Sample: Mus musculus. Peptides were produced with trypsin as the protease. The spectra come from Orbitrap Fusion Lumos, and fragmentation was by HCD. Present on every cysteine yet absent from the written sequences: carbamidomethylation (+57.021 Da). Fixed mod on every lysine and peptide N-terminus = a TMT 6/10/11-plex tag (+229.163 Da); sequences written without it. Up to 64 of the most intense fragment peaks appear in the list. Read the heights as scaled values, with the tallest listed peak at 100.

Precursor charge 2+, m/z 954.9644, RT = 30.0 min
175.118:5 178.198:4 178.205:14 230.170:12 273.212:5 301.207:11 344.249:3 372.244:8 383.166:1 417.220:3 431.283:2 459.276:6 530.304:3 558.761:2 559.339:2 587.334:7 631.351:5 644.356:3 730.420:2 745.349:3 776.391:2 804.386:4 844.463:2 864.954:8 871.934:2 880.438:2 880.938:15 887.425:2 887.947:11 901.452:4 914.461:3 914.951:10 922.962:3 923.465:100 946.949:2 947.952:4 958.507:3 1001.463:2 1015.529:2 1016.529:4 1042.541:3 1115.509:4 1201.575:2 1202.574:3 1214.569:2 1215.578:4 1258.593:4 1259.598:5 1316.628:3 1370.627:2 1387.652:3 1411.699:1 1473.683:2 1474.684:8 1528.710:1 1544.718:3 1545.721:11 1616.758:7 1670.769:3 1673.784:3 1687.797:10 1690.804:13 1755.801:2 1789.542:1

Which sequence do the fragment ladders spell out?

In neutral form, the 2+ precursor at m/z 954.9644 has a mass of 1907.914 Da.

Start at 19.018 (water plus a proton) and follow the y series from the C-terminus:
y1 175.118: +156.100 = R
y(n) 417.220: +242.102 = maybe N + Q; order not shown
y(n) 530.304: +113.084 = L/I
y(n) 631.351: +101.047 = T
y(n) 730.420: +99.069 = V
y(n) 844.463: +114.043 = N
y(n) 958.507: +114.044 = N
MH+ minus the last y ion: 950.41 = a gap, not read here

b ions: N-terminus first, starting mass one proton (1.007):
b1 301.207: +300.200 = A with the terminal +229.16
b2 372.244: +71.037 = A
b3 459.276: +87.032 = S
b4 587.334: +128.058 = Q
b5 644.356: +57.022 = G
b6 804.386: +160.030 = C(+57.02)

Given the precursor mass, the b ion at 804.386 and the y ion at 958.507 break bonds that are 147.04 apart: M(+15.99)

The steps fix AASQGCM(ox)NNVTL{242.102}R, where a mass stands for residues that they leave open. L = Leu or Ile.

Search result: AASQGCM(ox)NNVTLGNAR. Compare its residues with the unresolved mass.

The gap of 242.102 is GNA, calculated 242.102.
Its calculated mass is 1907.914 Da, and the precursor gives 1907.914.

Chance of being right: 0.99
Assigned peaks: {"y1": 175.12, "whole tag": 230.17, "a1": 273.21, "b1": 301.21, "a2": 344.25, "b2": 372.24, "y4": 417.22, "a3": 431.28, "b3": 459.28, "y5": 530.30, "a4": 559.34, "b4": 587.33, "y6": 631.35, "b5": 644.36, "y7": 730.42, "a6": 776.39, "b6": 804.39, "y8": 844.46, "b7-CH4SO": 887.43, "precursor-CH4SO^2+": 922.96, "y9": 958.51, "b8-CH4SO": 1001.46, "b9-CH4SO": 1115.51, "y11-CH4SO": 1201.58, "b10-CH4SO": 1214.57, "y12-CH4SO": 1258.59, "y12-CH4SO iso1": 1259.60, "y14-CH4SO": 1473.68, "b12-H2O": 1474.68, "y15-CH4SO": 1544.72}